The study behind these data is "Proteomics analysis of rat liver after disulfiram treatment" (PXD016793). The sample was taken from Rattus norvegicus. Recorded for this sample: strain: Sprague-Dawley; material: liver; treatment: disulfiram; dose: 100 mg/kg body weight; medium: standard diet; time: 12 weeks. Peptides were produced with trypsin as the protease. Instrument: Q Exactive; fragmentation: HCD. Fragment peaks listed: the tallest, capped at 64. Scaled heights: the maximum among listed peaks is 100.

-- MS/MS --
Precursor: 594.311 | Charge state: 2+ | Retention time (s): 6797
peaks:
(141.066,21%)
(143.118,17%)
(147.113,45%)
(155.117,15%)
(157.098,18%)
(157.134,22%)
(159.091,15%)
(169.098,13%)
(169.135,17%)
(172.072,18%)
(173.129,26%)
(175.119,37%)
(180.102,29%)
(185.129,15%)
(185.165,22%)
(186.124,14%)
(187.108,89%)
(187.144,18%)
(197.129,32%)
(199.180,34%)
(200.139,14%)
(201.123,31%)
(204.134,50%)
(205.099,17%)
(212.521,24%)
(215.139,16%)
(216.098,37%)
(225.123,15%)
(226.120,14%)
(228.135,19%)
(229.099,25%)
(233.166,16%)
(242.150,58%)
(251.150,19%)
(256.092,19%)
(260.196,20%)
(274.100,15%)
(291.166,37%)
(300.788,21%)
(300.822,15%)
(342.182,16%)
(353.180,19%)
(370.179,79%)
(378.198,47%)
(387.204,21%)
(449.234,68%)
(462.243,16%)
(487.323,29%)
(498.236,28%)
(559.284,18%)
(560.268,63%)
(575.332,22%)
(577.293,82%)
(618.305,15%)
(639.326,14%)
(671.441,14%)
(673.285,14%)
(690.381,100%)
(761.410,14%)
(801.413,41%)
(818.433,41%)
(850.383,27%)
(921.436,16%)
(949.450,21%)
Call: C(pyrocam)LLQIQASSGK (0.70) / none of these (0.30)
Observed mass: 1186.607 Da
Labelled peaks: 690.381 (y7), 187.108 (y2-NH3), 577.293 (y6), 370.179 (b3), 449.234 (y5), 560.268 (y6-NH3), 242.150 (LQ internal), 204.134 (y2), 378.198 (y4), 147.113 (y1), 801.413 (y8-NH3), 818.433 (y8), 291.166 (y3), 498.236 (b4), 229.099 (a2), 559.284 (y6-H2O), 342.182 (a3), 225.123 (y5++), 186.124 (y2-H2O)